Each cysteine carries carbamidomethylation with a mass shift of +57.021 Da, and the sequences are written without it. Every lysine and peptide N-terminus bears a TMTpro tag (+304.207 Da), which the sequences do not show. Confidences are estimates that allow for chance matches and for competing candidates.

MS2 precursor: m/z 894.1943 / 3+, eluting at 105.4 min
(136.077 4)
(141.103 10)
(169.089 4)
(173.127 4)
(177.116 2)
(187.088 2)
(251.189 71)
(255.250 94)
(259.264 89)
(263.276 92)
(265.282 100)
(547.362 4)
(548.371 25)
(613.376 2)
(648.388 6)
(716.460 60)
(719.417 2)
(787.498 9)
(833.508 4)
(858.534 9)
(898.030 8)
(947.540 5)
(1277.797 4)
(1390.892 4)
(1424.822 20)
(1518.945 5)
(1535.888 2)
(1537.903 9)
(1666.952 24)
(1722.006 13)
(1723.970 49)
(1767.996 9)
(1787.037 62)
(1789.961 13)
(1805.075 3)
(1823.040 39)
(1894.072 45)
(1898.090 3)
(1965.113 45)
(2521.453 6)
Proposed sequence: LKSEGTAELEGVAAPAPK (0.99)
PTMs: only the fixed ones | Calculated monoisotopic mass: 2679.5629 Da | Precursor error: -0.7 ppm | Bonds covered: 9 of 17 | Neutral mass: 2679.561 Da | Residues whose order the peaks leave open: L1-A7, P15-A16, P17-K18
Interpreted peaks: [(548.371, "y2 +PK"), (716.460, "y4 +PA"), (787.498, "y5 +A"), (858.534, "y6 +A"), (648.388, "b7^2+"), (1424.822, "b8 +E"), (1537.903, "b9 +L"), (1666.952, "b10 +E"), (1723.970, "b11 +G"), (1823.040, "b12 +V"), (1894.072, "b13 +A"), (947.540, "b13^2+"), (1965.113, "b14 +A")]

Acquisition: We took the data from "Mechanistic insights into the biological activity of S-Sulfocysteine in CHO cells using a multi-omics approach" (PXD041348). The sample derives from Cricetulus griseus. The sample: run type: fraction series; strain: CHO-K1 GS; material: cells; extract: tryptic peptides, high pH reversed-phase fraction; fraction: fraction 3. The peptides result from digestion with trypsin. Instrument: timsTOF Pro.